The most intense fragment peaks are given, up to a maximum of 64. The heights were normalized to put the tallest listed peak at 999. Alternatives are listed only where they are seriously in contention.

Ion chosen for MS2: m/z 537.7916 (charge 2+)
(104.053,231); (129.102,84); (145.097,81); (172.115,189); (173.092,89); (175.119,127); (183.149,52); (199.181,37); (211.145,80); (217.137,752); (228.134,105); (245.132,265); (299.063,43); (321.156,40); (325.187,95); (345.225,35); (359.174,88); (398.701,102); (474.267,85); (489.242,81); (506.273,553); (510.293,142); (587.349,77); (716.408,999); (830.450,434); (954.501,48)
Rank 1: MLNPLPAYR, probability 98%
Modifications: none
Calculated monoisotopic mass: 1073.5692 Da
Stretches of unproven order: M1-L2, P4-L5, P6-Y8
Fragment annotation:
716.41  y6
217.14  a2
506.27  y4
830.45  y7
245.13  b2
104.05  Imm-M
175.12  y1
228.13  internal-LN
325.19  internal-LNP
359.17  b3
489.24  y4-NH3
211.15  internal-PL
183.15  internal-PL-CO
321.16  y2-NH3

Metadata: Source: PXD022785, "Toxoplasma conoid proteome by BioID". Species: Toxoplasma gondii RH. Conditions of this sample: strain: RH Δku80 TATi; material: tachyzoites; treatment: biotin; dose: 150 µM; time: 24 h; medium: ED1 medium in human foreskin fibroblasts; extract: streptavidin pulldown. Digestion: trypsin. Spectrometer: Q Exactive.